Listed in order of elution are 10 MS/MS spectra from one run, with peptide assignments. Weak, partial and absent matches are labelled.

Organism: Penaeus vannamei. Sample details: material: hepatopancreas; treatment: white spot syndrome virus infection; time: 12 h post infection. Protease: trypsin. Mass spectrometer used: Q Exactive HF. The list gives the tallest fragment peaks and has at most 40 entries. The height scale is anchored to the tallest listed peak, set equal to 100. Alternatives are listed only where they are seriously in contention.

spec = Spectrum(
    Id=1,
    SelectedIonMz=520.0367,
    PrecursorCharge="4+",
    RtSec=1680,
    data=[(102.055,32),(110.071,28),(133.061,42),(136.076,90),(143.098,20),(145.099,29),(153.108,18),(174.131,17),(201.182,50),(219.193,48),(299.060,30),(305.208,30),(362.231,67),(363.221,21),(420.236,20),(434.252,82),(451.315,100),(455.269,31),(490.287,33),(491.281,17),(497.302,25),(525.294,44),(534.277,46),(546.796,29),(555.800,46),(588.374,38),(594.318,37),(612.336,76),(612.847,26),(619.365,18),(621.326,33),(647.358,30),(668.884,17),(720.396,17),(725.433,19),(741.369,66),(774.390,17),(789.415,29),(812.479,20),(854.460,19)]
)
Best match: [+304.2054]-GYSELIEQQHHK[+304.2054]
Probability correct: 0.99
Molecular formula: C78[13C]14H145N25[15N]2O27; Calculated monoisotopic mass: 2076.1214 Da; Precursor error: -1.8 ppm; Bond coverage: 10 of 11; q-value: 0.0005
Assignments: 451.315: y_1+ | 136.076: Y immonium | 612.336: b_3+ | 362.231: b_1+ | 741.369: b_4+ | 555.800: y_6++ | 525.294: b_2+ | 588.374: y_2+ | 594.318: b_3-H2O+ | 102.055: E immonium | 546.796: y_6-H2O++ | 110.071: H immonium | 497.302: a_2+ | 363.221: y_3++ | 854.460: b_5+ | 725.433: y_3+ | 491.281: y_5++ | 668.884: y_8++

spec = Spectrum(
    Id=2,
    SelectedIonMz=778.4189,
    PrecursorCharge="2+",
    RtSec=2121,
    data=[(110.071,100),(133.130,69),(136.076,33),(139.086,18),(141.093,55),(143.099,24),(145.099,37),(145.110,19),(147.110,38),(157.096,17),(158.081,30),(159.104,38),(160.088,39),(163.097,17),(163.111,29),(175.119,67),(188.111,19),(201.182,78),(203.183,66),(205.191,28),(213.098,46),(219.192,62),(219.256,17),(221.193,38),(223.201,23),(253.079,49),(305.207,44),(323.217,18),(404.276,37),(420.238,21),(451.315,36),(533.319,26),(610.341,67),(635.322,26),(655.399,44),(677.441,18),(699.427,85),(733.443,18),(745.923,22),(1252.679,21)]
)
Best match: [+304.2054]-VEISPEVGVEHG
Probability correct: 0.30
Could also be: [+304.2054]-LHTSSRSHNGR, 0.20
Assignments for the first candidate: 110.071: H immonium | 213.098: y_2+ | 404.276: b_1+ | 533.319: b_2+ | 733.443: b_4+

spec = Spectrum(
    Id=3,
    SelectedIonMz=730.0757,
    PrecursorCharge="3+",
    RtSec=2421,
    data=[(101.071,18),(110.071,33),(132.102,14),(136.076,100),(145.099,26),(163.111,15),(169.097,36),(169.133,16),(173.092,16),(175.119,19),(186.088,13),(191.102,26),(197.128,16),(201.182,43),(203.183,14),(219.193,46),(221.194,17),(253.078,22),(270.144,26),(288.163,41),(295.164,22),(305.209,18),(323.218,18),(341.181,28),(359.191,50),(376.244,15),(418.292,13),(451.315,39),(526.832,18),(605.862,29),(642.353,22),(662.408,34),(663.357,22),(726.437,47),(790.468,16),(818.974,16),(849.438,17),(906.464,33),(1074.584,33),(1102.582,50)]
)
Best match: [+304.2054]-SK[+304.2054]VEGTLQQGQEYL
Probability correct: 0.99
Molecular formula: C82[13C]14H158N24[15N]2O31; Calculated monoisotopic mass: 2187.1997 Da; Precursor error: +2.6 ppm; Bond coverage: 8 of 13; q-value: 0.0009
Assignments: 136.076: Y immonium | 726.437: b_8++ | 662.408: b_7++ | 605.862: b_6++ | 295.164: y_2+ | 101.071: Q immonium | 526.832: b_4++ | 818.974: b_10++ | 790.468: b_9++ | 132.102: y_1+

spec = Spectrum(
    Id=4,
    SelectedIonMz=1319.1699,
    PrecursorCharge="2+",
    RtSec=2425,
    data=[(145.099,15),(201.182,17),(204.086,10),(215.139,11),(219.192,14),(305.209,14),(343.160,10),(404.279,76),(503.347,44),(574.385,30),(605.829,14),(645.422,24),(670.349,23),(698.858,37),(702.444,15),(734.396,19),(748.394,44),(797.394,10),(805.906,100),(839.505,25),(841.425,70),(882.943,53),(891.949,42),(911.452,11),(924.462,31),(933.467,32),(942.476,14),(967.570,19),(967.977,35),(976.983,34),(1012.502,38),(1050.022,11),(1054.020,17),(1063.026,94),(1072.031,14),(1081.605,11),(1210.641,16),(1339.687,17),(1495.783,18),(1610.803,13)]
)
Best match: [+304.2054]-VVAAGHQNEEGVDATTSATLIYS
Probability correct: 0.99
Molecular formula: C106[13C]7H181N30[15N]O41; Calculated monoisotopic mass: 2636.3236 Da; Precursor error: +0.6 ppm; Bond coverage: 17 of 22; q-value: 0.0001
Assignments: 805.906: b_13++ | 1063.026: b_19-H2O++ | 404.279: b_1+ | 841.425: b_14++ | 882.943: b_15-H2O++ | 748.394: b_12++ | 503.347: b_2+ | 891.949: b_15++ | 1012.502: b_18-H2O++ | 698.858: b_11++ | 976.983: b_17-H2O++ | 933.467: b_16-H2O++ | 574.385: b_3+ | 839.505: b_6+ | 645.422: b_4+ | 967.570: b_7+ | 1495.783: b_12+ | 1339.687: b_10+ | 1210.641: b_9+ | 702.444: b_5+ | 1072.031: b_19++ | 942.476: b_16++ | 1610.803: b_13+ | 1081.605: b_8+ | 215.139: int. TL | 797.394: b_13-NH3++ | 343.160: int. GVDA

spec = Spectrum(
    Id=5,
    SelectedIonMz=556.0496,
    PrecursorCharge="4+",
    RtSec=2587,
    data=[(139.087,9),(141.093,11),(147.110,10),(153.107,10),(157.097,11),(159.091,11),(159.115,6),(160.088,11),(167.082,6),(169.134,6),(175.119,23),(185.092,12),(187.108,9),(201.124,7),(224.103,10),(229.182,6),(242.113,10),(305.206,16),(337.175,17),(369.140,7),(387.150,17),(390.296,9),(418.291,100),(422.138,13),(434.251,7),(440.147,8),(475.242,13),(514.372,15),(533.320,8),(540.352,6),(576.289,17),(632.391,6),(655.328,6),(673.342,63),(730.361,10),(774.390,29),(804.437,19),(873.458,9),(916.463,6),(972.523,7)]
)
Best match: [+304.2054]-LPSSDVSVGTTVTPTGWGR
Probability correct: 0.90
Molecular formula: C90[13C]7H157N26[15N]O32; Calculated monoisotopic mass: 2220.1693 Da; Precursor error: -0.0 ppm; Bond coverage: 7 of 18; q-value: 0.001
Assignments: 673.342: y_6+ | 774.390: y_7+ | 175.119: y_1+ | 804.437: b_5+ | 576.289: y_5+ | 337.175: y_6++ | 387.150: int. PSSD | 475.242: y_4+ | 185.092: int. PS | 159.091: W immonium | 157.097: int. VG | 187.108: int. VS | 873.458: y_8+ | 201.124: int. TV | 972.523: b_7-H2O+ | 655.328: y_6-H2O+ | 167.082: int. PS-H2O

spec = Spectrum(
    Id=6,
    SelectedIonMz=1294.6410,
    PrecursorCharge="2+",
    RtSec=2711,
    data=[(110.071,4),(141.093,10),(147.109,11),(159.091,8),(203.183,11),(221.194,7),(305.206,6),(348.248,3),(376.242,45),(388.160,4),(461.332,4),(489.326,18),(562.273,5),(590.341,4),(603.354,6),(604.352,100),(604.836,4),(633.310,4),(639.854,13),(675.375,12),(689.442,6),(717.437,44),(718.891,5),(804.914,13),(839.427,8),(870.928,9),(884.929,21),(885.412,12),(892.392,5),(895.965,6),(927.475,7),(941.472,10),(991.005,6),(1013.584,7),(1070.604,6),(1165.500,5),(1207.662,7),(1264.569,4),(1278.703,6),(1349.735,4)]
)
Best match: [+304.2054]-AIDIPAQGHAASGDC[+57.0215]IVSGWGTT
Probability correct: 0.99
Molecular formula: C104[13C]7H174N31[15N]O37S; Calculated monoisotopic mass: 2587.2644 Da; Precursor error: +1.2 ppm; Bond coverage: 14 of 22; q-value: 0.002
Assignments: 604.352: b_3+ | 376.242: b_1+ | 717.437: b_4+ | 884.929: b_15++ | 489.326: b_2+ | 804.914: b_14++ | 675.375: b_11++ | 941.472: b_16++ | 159.091: W immonium | 1013.584: b_7+ | 1207.662: b_9+ | 991.005: b_17++ | 689.442: a_4+ | 1278.703: b_10+ | 1070.604: b_8+ | 718.891: b_12++ | 461.332: a_2+ | 1349.735: b_11+ | 110.071: H immonium | 388.160: int. SGWG | 348.248: a_1+

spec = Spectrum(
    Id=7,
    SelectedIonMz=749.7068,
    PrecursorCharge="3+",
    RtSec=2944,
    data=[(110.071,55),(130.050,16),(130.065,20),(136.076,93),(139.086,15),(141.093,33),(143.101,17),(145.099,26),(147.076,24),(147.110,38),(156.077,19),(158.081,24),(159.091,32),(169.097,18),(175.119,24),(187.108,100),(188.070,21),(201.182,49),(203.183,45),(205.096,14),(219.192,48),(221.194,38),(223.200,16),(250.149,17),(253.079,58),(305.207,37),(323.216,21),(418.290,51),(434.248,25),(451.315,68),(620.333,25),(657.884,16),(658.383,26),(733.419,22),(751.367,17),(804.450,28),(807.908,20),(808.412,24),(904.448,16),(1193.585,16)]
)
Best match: [+304.2054]-LMVDDHNRDTLPWYPA
Probability correct: 0.40
Assignments: 187.108: y_2+ | 136.076: Y immonium | 110.071: H immonium | 418.290: b_1+ | 159.091: W immonium | 808.412: b_11++ isotope | 807.908: b_11++ | 169.097: y_2-H2O+ | 751.367: b_10++

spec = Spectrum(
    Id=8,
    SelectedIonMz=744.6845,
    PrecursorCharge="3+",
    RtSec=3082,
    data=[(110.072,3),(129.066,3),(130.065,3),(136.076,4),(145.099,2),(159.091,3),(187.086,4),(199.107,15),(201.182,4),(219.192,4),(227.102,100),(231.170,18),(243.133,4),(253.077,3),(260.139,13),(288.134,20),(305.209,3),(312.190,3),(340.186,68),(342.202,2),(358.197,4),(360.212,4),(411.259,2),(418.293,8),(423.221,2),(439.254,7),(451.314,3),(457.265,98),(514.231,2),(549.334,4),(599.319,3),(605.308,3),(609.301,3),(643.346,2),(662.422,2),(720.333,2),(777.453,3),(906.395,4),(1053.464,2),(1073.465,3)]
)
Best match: [+304.2054]-LMLDC[+57.0215]NQFGEDGREML
Probability correct: 0.90
Molecular formula: C86[13C]7H150N25[15N]O31S3; Calculated monoisotopic mass: 2231.0328 Da; Precursor error: -0.5 ppm; Bond coverage: 8 of 15; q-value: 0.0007
Assignments: 418.293: b_1+ | 906.395: y_8+ | 549.334: b_2+ | 777.453: b_4+ | 605.308: y_5+ | 662.422: b_3+ | 1053.464: y_9+ | 720.333: y_6+

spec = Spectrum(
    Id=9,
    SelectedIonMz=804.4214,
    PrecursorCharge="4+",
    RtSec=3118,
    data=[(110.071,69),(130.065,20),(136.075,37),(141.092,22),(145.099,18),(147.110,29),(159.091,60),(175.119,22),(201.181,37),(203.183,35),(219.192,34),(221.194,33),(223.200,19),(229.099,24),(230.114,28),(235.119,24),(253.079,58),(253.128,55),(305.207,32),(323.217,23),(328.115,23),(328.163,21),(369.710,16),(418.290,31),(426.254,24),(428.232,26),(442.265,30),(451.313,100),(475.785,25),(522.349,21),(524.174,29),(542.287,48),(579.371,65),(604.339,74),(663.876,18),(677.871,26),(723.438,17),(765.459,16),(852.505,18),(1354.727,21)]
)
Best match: [+304.2054]-HPAAGLVAEGFPMVVSPDDPASWGAK[+304.2054]
Probability correct: 0.90
Molecular formula: C132[13C]14H224N36[15N]2O41S; Calculated monoisotopic mass: 3213.6742 Da; Precursor error: -5.5 ppm; Bond coverage: 10 of 25; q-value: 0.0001
Assignments: 451.313: y_1+ | 604.339: b_10++ | 110.071: H immonium | 579.371: y_3+ | 159.091: W immonium | 305.207: cleaved tag | 442.265: b_1+ | 677.871: b_11++ | 475.785: b_7++ | 229.099: int. PM | 426.254: b_6++ | 522.349: y_2+ | 1354.727: b_11+ | 328.163: int. PMV | 765.459: y_4+ | 369.710: b_5++

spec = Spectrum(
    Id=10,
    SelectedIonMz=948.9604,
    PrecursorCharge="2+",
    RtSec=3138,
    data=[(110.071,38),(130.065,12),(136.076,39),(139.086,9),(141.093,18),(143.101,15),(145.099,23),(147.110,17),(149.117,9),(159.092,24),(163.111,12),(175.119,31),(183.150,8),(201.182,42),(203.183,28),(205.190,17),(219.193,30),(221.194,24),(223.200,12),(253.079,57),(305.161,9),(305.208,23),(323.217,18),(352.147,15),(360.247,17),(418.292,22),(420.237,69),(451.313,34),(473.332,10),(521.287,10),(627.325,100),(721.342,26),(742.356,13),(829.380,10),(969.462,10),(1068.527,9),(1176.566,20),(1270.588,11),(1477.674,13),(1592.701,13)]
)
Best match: [+304.2054]-DWN[+0.9840]TFVSN[+0.9840]AAYFR
Probability correct: 0.98
Molecular formula: C81[13C]7H121N20[15N]O26; Calculated monoisotopic mass: 1895.8997 Da; Precursor error: +3.5 ppm; Bond coverage: 7 of 12; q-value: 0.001
Assignments: 627.325: y_5+ | 420.237: b_1+ | 136.076: Y immonium | 175.119: y_1+ | 721.342: b_3+ | 159.092: W immonium | 1176.566: y_10+ | 742.356: y_6+ | 1477.674: y_12+ | 1270.588: b_8+ | 829.380: y_7+ | 969.462: b_5+ | 1068.527: b_6+ | 305.161: y_2-NH3+